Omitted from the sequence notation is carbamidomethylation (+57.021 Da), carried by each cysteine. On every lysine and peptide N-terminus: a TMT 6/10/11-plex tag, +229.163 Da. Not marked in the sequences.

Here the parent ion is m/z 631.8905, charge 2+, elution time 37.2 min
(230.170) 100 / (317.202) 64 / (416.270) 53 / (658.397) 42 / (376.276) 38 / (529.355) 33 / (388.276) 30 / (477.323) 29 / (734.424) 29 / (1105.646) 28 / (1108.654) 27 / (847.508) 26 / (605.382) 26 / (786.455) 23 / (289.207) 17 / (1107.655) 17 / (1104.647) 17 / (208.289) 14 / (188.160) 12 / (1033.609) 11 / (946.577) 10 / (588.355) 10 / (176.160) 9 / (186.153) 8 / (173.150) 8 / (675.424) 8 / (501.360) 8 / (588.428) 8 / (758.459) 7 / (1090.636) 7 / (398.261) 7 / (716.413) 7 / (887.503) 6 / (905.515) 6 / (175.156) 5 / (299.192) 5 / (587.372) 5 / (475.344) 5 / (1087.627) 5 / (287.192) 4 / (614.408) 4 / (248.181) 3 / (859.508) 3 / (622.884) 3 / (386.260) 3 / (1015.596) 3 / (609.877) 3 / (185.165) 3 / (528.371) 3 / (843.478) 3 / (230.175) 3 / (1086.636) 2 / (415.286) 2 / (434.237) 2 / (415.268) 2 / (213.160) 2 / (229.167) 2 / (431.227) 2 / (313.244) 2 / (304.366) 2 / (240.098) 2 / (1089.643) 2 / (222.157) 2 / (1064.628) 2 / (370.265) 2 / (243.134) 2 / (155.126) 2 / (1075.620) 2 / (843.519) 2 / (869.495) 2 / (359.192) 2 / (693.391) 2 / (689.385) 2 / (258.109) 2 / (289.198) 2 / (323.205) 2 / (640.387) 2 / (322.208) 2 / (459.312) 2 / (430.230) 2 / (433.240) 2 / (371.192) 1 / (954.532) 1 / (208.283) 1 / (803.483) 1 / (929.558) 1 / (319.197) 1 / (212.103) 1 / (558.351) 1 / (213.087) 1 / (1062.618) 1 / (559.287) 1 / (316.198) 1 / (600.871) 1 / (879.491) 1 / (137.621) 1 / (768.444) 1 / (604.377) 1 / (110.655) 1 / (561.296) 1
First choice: SVLEQTK, near certain, 99%
Calculated mass: 1261.7647 Da
Explained intensity: 67%
Bonds covered: 6 of 6
Observed mass: 1261.766 Da
Residues whose order the peaks leave open: none
Annotated peaks: 185.165 (int(VL-CO)); 213.160 (int(VL)); 230.170 (intact tag); 240.098 (int(EQ-H2O)); 243.134 (int(LE)); 258.109 (int(EQ)); 289.207 (a1); 317.202 (b1); 371.192 (int(LEQ)); 376.276 (y1); 388.276 (a2); 398.261 (b2-H2O); 416.270 (b2); 459.312 (y2-H2O); 477.323 (y2); 501.360 (a3); 529.355 (b3); 587.372 (y3-H2O); 588.355 (y3-NH3); 605.382 (y3); 622.884 (precursor-H2O²⁺); 640.387 (b4-H2O); 658.397 (b4); 716.413 (y4-H2O); 734.424 (y4); 758.459 (a5); 768.444 (b5-H2O); 786.455 (b5); 847.508 (y5); 859.508 (a6); 869.495 (b6-H2O); 887.503 (b6); 929.558 (y6-NH3); 946.577 (y6)

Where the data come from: Taxon: Homo sapiens. Protease for the digest: trypsin. The spectra come from Q Exactive HF, and fragmentation was by HCD.